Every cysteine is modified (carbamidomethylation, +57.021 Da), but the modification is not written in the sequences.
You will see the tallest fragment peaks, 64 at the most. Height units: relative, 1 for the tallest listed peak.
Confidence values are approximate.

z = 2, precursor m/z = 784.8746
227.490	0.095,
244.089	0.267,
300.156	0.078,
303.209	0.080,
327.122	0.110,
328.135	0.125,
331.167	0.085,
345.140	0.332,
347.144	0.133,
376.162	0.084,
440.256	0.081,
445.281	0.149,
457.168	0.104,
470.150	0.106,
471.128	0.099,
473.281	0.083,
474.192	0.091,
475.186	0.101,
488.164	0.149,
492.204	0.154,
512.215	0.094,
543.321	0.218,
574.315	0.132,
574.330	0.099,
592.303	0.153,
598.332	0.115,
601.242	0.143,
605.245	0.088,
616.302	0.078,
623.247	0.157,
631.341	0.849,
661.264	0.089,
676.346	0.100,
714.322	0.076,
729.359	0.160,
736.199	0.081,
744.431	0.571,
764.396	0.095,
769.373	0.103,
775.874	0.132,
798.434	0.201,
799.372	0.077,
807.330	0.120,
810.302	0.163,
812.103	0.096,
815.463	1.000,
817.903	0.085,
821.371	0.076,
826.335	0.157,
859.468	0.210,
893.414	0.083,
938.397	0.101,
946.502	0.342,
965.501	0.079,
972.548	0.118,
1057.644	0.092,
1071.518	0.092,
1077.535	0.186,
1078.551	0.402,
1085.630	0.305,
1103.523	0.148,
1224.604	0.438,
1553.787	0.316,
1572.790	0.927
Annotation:
- 445.28: y(4)
- 574.32: y(5)
- 631.34: y(6)
- 744.43: y(7)
- 815.46: y(8)
- 946.50: y(9)
- 1077.54: y(10)
- 1224.60: y(11)
- 244.09: b(2)
- 345.14: b(3)
- 492.20: b(4)
- 623.25: b(5)
- 938.40: b(8)
- 798.43: y(8)-NH3
- 474.19: b(4)-H2O
- 475.19: b(4)-NH3
- 605.25: b(5)-H2O
- 807.33: b(7)-H2O
- 775.87: precursor-H2O(2+)
- 300.16: int(IGE)
Assignment: DQTFMMAIGELNAK (prob. 99%)
Modified residues: none
Error: -1.8 ppm
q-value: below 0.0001
Protein: 3-methyl-2-oxobutanoate dehydrogenase (2-methylpropanoyl-transferring) (SAMN05444388_11422, A0A1M5UK17)
Residues: 77-90

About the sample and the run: The sample is from Flavobacterium johnsoniae. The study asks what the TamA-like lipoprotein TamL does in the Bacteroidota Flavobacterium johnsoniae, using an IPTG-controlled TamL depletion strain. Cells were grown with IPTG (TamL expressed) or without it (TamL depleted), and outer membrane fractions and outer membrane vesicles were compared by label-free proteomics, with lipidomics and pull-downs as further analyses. Conditions of this sample: medium: CYE medium. Digestion enzyme: trypsin. Instrument for these spectra: timsTOF Pro.